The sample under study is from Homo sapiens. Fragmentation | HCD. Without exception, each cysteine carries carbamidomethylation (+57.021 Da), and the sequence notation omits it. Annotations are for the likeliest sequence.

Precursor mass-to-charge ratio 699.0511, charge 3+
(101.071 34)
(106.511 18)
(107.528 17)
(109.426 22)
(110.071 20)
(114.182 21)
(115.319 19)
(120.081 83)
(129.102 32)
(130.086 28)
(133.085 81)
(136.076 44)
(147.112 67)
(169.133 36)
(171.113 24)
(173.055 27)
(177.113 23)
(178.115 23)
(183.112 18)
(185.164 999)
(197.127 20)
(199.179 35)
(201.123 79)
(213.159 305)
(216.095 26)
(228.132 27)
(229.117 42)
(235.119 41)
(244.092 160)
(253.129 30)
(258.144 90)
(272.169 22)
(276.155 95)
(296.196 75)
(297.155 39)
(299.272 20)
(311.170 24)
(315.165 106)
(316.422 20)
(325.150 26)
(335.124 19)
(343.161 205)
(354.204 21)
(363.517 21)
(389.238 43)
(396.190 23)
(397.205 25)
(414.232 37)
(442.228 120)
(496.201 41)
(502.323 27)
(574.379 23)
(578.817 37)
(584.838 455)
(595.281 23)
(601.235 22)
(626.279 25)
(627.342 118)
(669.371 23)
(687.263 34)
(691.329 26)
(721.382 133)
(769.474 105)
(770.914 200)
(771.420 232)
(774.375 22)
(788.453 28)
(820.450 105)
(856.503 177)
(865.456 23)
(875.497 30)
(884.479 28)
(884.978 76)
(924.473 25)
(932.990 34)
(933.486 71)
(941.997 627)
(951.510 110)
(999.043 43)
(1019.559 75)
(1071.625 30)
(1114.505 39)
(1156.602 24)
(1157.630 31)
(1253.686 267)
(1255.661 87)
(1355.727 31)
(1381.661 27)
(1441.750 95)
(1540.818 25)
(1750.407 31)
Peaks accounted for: 147.112 = y1+ | 276.155 = y2+ | 389.238 = y3+ | 502.323 = y4+ | 769.474 = y7+ | 856.503 = y8+ | 1019.559 = y9+ | 578.817 = y10++ | 1253.686 = y11+ | 627.342 = y11++ | 1441.750 = y13+ | 721.382 = y13++ | 1540.818 = y14+ | 770.914 = y14++ | 820.450 = y15++ | 884.479 = y17++ | 941.997 = y18++ | 213.159 = b2+ | 129.102 = y1-H2O+ | 130.086 = y1-NH3+ | 258.144 = y2-H2O+ | 669.371 = y12-NH3++ | 875.497 = y17-H2O++ | 932.990 = y18-H2O++ | 933.486 = y18-NH3++ | 185.164 = a2+ | 171.113 = int(AV) | 173.055 = int(N[Deamidated]G) | 201.123 = int(LN[Deamidated]-CO) | 228.132 = int(GAV) | 229.117 = int(LN[Deamidated]) | 235.119 = int(PH) | 244.092 = int(N[Deamidated]GA) | 343.161 = int(N[Deamidated]GAV) | 110.071 = Imm-H | 136.076 = Imm-Y | 771.420 = y14++ iso1
Sequences that fit: {"VLN[Deamidated]GAVVSTPHYSPGLLIEK": "99%"}
PTMs: deamidation on N3
Formula: C96H155N23O29
Calculated monoisotopic mass: 2094.1361 Da
Error: -2.2 ppm
Bonds covered: 14 of 19
Taxon: Homo sapiens
Measured neutral mass: 2094.131 Da
Stretches of unproven order: V1-L2, G4-A5, S8-T9, P14-L16